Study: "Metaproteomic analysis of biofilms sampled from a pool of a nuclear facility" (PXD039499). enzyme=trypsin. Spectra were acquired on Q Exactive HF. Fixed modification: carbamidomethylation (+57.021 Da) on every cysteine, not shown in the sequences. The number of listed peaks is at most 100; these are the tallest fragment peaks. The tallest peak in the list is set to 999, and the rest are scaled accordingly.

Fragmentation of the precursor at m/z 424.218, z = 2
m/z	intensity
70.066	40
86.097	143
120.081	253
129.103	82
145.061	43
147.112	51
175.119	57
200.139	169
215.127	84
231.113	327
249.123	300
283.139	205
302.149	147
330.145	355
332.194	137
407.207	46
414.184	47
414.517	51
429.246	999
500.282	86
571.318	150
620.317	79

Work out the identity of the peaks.
429.246 is y4, 330.145 is b3-H2O, 249.123 is a2, 120.081 is imm(F), 283.139 is internal PGQ, 571.318 is y6, 332.194 is y3, 500.282 is y5, 215.127 is y4 2+, 129.103 is y1-H2O, 147.112 is y1, 70.066 is imm(P)

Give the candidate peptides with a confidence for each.
- EFAAPGQK 99%